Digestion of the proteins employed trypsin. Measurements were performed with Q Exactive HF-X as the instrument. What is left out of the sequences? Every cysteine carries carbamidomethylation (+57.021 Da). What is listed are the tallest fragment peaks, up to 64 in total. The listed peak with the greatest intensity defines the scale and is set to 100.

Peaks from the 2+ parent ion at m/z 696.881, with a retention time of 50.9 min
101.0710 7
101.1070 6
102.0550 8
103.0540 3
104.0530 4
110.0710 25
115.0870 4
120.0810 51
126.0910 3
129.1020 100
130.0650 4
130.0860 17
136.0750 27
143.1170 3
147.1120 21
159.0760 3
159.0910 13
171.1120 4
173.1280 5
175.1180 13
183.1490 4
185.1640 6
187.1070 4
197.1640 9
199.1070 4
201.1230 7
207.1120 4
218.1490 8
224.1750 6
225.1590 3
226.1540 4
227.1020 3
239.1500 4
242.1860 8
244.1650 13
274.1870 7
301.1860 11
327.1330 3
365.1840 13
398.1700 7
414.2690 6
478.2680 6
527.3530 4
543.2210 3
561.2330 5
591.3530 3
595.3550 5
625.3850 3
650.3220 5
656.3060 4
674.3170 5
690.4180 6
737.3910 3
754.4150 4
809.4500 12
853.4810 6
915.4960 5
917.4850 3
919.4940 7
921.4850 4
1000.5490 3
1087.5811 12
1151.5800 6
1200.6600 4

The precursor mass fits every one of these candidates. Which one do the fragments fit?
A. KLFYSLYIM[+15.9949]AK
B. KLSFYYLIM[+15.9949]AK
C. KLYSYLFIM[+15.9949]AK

The answer is KLSFYYLIM[+15.9949]AK, option B. b and y ions matched: 8 for A, 10 for B and 7 for C.

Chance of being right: 99%
What each peak is:
a_1 101.1070
M immonium 104.0530
F immonium 120.0810
y_1-18 129.1020
y_1-17 130.0860
Y immonium 136.0750
y_1 147.1120
y_2-17 201.1230
y_2 218.1490
b_2-18 224.1750
b_2-17 225.1590
b_2 242.1860
y_3-64 301.1860
y_3 365.1840
internal-SFY 398.1700
y_4-64 414.2690
y_4 478.2680
y_5-64 527.3530
internal-SFYY 561.2330
y_5 591.3530
y_6-64 690.4180
y_6-17 737.3910
y_6 754.4150
y_7-64 853.4810
b_7 915.4960
y_7 917.4850
y_8-64 1000.5490
y_9-64 1087.5811
y_9 1151.5800
y_10-64 1200.6600